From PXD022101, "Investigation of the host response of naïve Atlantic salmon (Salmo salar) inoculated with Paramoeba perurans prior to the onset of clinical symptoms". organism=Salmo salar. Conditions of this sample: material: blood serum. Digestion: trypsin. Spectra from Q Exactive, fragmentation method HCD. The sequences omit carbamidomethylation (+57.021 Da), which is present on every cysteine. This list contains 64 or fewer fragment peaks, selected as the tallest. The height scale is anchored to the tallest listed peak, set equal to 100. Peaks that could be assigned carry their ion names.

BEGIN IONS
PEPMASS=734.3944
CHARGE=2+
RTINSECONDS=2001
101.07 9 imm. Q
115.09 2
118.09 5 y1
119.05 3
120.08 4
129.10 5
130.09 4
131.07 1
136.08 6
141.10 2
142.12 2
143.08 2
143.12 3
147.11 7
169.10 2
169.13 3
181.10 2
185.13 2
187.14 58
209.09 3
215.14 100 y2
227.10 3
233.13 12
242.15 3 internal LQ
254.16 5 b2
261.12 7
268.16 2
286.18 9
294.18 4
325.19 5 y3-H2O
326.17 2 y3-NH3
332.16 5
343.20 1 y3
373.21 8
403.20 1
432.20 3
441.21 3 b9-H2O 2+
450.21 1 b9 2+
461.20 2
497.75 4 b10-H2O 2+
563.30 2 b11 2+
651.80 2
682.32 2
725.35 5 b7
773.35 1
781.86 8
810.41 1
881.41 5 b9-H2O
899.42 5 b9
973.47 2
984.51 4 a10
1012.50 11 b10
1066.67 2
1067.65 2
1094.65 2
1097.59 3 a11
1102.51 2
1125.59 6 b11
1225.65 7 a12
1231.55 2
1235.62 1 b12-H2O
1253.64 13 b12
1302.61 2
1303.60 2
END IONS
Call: RPGAEVDSSLLQPV
How sure: 99%
PTMs: none; Formula: C63H106N18O22; Error: +0.9 ppm; Intensity explained: 51%; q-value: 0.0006; Termini: one end was not made by the enzyme